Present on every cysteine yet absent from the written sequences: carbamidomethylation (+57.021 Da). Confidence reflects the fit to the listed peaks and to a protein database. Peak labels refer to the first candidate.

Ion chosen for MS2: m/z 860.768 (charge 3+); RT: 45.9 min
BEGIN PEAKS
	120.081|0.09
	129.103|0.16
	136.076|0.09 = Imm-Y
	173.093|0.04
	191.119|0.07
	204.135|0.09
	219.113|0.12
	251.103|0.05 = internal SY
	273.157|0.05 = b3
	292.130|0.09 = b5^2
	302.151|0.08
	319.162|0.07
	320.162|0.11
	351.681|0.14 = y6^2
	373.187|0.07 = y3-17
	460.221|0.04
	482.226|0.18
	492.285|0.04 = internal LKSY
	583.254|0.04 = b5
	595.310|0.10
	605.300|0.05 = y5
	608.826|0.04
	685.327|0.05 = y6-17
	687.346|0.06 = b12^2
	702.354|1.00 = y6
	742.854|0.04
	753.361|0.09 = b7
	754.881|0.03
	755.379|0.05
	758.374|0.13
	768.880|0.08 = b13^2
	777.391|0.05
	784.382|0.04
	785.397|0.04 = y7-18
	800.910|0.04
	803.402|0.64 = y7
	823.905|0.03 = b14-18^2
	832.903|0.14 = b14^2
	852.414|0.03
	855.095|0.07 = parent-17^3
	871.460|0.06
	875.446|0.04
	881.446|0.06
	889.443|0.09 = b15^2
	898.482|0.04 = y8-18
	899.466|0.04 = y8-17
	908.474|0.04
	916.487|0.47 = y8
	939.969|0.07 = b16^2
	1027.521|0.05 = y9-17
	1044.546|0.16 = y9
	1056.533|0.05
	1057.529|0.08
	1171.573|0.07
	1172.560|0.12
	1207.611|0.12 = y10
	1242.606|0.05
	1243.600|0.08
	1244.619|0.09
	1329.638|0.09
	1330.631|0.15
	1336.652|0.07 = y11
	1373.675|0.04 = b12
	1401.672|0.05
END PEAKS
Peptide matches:
1. GSKM[Oxidation]YGLKSYIEYQLTPTNTNR [0.99]
Mods: oxidation on M4
Chemical formula: C113H178N30O37S
Bond coverage: 10 of 21
Taxon: Homo sapiens
Neutral mass: 2579.282 Da
Residues whose order the peaks leave open: G1-K3, M4-Y5, G6-L7, K8-I11, T18-R22

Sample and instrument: The sample material stems from Homo sapiens. Proteolysis was carried out with trypsin. Fragmentation was carried out by HCD.